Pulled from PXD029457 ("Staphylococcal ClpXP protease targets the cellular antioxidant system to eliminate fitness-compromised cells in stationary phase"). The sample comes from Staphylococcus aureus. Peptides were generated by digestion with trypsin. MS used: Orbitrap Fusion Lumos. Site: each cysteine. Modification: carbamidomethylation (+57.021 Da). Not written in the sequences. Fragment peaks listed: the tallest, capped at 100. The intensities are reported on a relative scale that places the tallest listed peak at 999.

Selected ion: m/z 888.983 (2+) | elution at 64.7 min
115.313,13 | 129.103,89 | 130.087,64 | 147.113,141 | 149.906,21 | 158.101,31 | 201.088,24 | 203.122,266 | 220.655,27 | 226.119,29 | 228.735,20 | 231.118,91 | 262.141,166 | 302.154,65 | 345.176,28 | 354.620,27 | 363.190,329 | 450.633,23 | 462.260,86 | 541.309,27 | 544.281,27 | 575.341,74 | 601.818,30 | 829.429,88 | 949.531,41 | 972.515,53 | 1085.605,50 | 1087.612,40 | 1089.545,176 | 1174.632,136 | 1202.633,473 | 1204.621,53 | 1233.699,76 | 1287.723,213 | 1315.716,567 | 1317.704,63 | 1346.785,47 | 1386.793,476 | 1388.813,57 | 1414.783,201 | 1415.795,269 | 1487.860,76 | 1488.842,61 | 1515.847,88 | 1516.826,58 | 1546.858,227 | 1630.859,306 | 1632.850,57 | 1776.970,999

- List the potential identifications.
  MVAELERPYILVTDK
P(correct): 99%

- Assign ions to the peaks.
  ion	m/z
y1-H2O	129.103
y1-NH3	130.087
y1	147.113
AE internal	201.088
a2	203.122
b2	231.118
y2	262.141
b3	302.154
y3-H2O	345.176
y3	363.190
y4	462.260
b5	544.281
y5	575.341
b10++	601.818
b7	829.429
y9-NH3	1087.612
b9	1089.545
a10	1174.632
b10	1202.633
y10	1233.699
a11	1287.723
b11	1315.716
y11	1346.785
a12	1386.793
b12	1414.783
b12 isotope	1415.795
b13	1515.847
y13	1546.858
b14	1630.859
p	1776.970